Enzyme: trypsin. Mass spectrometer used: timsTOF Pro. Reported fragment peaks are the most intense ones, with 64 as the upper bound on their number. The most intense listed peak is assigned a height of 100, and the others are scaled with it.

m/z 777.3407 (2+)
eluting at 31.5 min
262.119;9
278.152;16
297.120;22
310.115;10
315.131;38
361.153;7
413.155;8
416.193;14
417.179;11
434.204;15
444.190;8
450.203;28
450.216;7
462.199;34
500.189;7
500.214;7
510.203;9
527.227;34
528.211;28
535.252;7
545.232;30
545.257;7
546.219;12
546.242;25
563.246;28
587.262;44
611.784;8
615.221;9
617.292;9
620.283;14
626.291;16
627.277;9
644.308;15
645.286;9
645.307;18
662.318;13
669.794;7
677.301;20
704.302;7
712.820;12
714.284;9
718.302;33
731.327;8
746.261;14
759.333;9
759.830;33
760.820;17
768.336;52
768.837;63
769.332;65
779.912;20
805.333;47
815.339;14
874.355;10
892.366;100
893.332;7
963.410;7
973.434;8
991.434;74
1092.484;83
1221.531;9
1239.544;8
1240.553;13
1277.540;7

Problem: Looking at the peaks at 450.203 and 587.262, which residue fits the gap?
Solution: Difference 137.059, in line with histidine (H) (residue mass 137.059).

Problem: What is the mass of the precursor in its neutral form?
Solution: Evaluating 2 × (m/z − 1.00728) gives 1552.667 Da.

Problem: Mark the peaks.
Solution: y2+ +MK 278.152 | y4+ +GD 450.203 | y5+ +H 587.262 | y6+ +M 718.302 | y7+ +S 805.333 | y8+ +S 892.366 | y9+ +V 991.434 | y10+ +T 1092.484 | y11+ +F 1239.544 | y11++ 620.283 | y12++ +N 677.301 | y13++ +A 712.820 | b3+ +EAN 315.131 | b4+ +F 462.199 | b5+ +T 563.246 | b6+ +V 662.318 | y8-H2O+ 874.355 | y9-H2O+ 973.434 | y11-H2O+ 1221.531 | y13-NH3++ 704.302 | b3-H2O+ 297.120 | b4-H2O+ 444.190 | b5-H2O+ 545.232 | b5-NH3+ 546.219 | b6-H2O+ 644.308 | b6-NH3+ 645.286 | a4+ 434.204 | a5+ 535.252 | precursor-H2O++ 768.336 | internal NF 262.119 | internal HGD 310.115 | precursor-H2O++ M+1 768.837

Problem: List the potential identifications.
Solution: EANFTVSSMHGDMK
Assignment confidence: secure, 99%